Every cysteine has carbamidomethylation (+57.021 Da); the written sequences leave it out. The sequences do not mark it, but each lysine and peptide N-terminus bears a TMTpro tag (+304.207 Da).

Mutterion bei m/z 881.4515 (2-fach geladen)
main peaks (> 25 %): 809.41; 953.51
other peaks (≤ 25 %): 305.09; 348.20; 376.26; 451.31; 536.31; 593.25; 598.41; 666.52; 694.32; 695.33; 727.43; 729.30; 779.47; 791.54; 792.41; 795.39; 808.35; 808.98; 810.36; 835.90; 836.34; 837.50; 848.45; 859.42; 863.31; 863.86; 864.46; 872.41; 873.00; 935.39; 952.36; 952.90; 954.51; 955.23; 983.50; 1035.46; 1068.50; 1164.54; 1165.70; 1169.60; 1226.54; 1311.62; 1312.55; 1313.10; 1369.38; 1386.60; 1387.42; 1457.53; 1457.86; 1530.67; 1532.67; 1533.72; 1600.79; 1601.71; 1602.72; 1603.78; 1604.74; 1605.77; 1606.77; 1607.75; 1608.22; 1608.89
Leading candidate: ACGTDPEEFK, probability 0.99
PTMs: only the fixed ones; Theoretical neutral mass: 1760.8900 Da; Precursor error: -0.9 ppm; Share of listed intensity explained: 68%; Backbone bonds with an ion: 8 of 9; Organism: Streptomyces formicae
Annotated peaks: 376.26 [b1+], 451.31 [y1+], 536.31 [b2+], 593.25 [b3+], 598.41 [y2+], 694.32 [b4+], 695.33 [b4+ isotope], 727.43 [y3+], 809.41 [b5+], 810.36 [b5+ isotope], 872.41 [p-H2O++], 953.51 [y5+], 954.51 [y5+ isotope], 1035.46 [b7+], 1068.50 [y6+], 1164.54 [b8+], 1165.70 [b8+ isotope], 1226.54 [y8+], 1311.62 [b9+], 1312.55 [b9+ isotope], 1386.60 [y9+], 1387.42 [y9+ isotope]

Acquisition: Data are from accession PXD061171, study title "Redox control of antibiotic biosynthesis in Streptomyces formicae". Species of origin: Streptomyces formicae. Recorded for this sample: material: whole-cell biomass; medium: SFM agar; time: 5 days growth. Proteins were proteolysed with trypsin. Instrument: Orbitrap Eclipse; fragmentation: CID. Low-resolution MS/MS; allow 0.5 m/z on fragment masses.